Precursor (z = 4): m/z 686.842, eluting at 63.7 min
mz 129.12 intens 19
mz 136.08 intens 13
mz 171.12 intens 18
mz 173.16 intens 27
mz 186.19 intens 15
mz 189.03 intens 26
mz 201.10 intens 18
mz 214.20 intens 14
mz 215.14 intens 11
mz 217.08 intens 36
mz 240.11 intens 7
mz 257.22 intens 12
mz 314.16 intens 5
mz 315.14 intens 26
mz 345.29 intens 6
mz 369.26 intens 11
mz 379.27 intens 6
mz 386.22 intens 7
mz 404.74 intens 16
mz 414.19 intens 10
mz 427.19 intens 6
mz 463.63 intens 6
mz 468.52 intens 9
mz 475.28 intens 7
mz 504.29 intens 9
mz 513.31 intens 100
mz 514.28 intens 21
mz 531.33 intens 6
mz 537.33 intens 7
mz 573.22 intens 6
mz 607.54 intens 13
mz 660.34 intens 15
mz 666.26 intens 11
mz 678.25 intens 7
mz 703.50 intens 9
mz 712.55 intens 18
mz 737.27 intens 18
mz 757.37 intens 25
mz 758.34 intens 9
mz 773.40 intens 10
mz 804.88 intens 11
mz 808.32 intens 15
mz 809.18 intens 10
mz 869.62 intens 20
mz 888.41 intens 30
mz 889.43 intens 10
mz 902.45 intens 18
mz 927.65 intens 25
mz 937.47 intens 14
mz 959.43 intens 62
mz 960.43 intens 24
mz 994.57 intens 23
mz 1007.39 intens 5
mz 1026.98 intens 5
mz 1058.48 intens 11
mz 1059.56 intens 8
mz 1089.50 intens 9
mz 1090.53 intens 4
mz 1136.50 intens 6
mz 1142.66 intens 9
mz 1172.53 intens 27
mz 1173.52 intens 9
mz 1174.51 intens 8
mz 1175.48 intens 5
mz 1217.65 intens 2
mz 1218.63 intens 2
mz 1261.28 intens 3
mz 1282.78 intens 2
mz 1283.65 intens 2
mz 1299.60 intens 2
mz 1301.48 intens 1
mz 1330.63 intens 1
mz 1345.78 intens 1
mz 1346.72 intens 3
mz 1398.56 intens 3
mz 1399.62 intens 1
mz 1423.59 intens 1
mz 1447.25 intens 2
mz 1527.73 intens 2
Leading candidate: GHQDVEAAQAEYVEKFANPFPAAVR
Confidence: near certain, 99%
Lower-ranked matches: n/a
Modifications: none
Formula: C123H182N34O38
Species: Mus musculus
Peak labels: {"Y immonium": 136.08, "y_3²⁺": 173.16, "y_5²⁺ or y_2-NH3": 257.22, "y_3": 345.29, "b_7²⁺": 369.26, "y_7²⁺": 379.27, "b_8²⁺": 404.74, "b_10²⁺": 504.29, "y_5": 513.31, "y_5 M+1": 514.28, "b_5": 537.33, "y_6": 660.34, "b_6": 666.26, "b_7": 737.27, "y_7": 757.37, "y_7 M+1": 758.34, "y_14²⁺": 804.88, "b_8": 808.32, "b_8 M+1": 809.18, "y_15²⁺": 869.62, "b_17²⁺": 937.47, "b_18²⁺": 994.57, "b_10": 1007.39, "y_10": 1089.50, "y_10 M+1": 1090.53, "b_11": 1136.50, "y_11": 1217.65, "y_11 M+1": 1218.63, "b_12": 1299.60, "y_12": 1346.72, "b_13": 1398.56, "b_13 M+1": 1399.62, "b_14": 1527.73}

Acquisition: Protease used: trypsin. Tandem mass spectra were obtained on Orbitrap Fusion by means of HCD fragmentation. Fragment tolerance: 0.5 m/z.